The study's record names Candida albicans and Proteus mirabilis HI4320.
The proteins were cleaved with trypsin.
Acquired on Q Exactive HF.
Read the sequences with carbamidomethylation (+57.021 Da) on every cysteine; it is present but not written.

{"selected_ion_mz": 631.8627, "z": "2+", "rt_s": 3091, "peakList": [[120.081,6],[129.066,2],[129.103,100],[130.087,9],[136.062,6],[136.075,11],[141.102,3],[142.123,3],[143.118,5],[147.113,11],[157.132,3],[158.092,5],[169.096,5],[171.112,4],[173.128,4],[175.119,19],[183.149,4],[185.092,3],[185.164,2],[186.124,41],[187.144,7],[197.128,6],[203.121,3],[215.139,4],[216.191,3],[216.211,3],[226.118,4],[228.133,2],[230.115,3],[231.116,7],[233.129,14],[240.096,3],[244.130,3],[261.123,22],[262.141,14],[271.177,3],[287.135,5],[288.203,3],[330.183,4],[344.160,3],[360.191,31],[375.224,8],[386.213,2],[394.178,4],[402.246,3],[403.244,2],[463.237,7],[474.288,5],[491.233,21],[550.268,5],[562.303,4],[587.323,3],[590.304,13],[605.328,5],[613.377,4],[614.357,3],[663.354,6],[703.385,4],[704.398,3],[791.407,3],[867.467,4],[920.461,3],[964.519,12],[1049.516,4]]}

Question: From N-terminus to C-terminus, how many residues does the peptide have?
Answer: Length: 11 residues.

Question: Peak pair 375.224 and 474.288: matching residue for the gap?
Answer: A difference of 99.064 is observed; it matches valine (V), residue mass 99.068.

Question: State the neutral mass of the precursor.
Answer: Taking the proton mass 1.00728 off the m/z and then multiplying by 2 gives 1261.711 Da.

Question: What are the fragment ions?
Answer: {"147.113": "y1", "262.141": "y2", "375.224": "y3", "474.288": "y4", "605.328": "y5", "704.398": "y6", "867.467": "y7", "964.519": "y8", "171.112": "b2", "129.103": "y1-H2O", "130.087": "y1-NH3", "244.130": "y2-H2O", "587.323": "y5-H2O", "386.213": "b7-H2O++", "143.118": "a2", "136.075": "Imm-Y"}

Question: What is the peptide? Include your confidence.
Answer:
1) LGKPYVMVIDK (very strong, 99%)

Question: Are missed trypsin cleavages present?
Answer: Zero.

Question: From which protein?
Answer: peptidoglycan lytic exotransglycosylase (slt, B4EY49, Proteus mirabilis), residues 382 to 392.